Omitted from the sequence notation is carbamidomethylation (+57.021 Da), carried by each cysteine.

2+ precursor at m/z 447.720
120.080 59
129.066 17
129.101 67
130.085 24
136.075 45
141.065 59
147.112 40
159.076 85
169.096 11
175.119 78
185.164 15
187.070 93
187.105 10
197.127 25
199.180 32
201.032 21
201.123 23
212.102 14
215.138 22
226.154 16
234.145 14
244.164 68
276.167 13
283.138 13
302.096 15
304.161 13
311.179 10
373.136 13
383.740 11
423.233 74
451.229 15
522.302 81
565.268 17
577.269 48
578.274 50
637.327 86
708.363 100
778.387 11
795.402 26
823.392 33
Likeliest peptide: ADADVFTR
Confidence: 0.99
Formula: C38H59N11O14
Labelled peaks: Imm-F 120.080, a2 159.076, y1 175.119, b2 187.070, y2 276.167, internal-DAD 302.096, b4 373.136, y3 423.233, y4 522.302, y5 637.327, y6 708.363, y7 823.392

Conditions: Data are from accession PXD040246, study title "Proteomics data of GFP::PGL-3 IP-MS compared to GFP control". The sample was obtained from Caenorhabditis elegans. Sample details: material: embryos; treatment: heat stress (26 °C); extract: GFP-Trap immunoprecipitation. Enzyme used for proteolysis: trypsin. Spectra from Orbitrap Exploris 480, fragmentation method HCD.